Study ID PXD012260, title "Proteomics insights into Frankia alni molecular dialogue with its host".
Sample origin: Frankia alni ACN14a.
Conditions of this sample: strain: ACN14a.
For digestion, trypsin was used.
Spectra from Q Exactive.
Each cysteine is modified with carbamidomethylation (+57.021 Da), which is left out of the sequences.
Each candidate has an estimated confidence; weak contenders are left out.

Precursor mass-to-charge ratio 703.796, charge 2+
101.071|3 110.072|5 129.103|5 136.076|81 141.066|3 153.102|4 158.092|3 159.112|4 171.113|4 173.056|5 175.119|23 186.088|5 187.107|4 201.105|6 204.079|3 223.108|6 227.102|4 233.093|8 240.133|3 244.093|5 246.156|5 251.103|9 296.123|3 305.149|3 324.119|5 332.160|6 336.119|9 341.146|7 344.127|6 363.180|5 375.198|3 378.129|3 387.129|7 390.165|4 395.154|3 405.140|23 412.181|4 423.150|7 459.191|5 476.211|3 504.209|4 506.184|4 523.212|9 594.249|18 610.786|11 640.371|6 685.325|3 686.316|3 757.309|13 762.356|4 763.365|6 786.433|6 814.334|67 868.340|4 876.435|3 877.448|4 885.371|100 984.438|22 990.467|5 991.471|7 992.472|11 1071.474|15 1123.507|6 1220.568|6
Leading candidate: GDYSVAGYACGMR
Assignment confidence: 99%
Modified residues: only the fixed ones; Bonds covered: 10 of 12; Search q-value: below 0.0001; Protein: Hydrolase (FRAAL6021, Q0RD29); Position in protein: 78-90; Species: Frankia alni; Order taken from the database: G1-D2, G11-M12
Peaks accounted for:
136.076 → Y immonium
158.092 → y1-17
159.112 → SV-28 internal
171.113 → VA internal
173.056 → b2
175.119 → y1
187.107 → SV internal
223.108 → YS-28 internal
233.093 → YS-18 internal
251.103 → YS internal
336.119 → b3
363.180 → y3
395.154 → a4
405.140 → b4-18
423.150 → b4
504.209 → b5-18
506.184 → y4-17
523.212 → y4
594.249 → y5
757.309 → y6
814.334 → y7
868.340 → y8-17
885.371 → y8
984.438 → y9
1071.474 → y10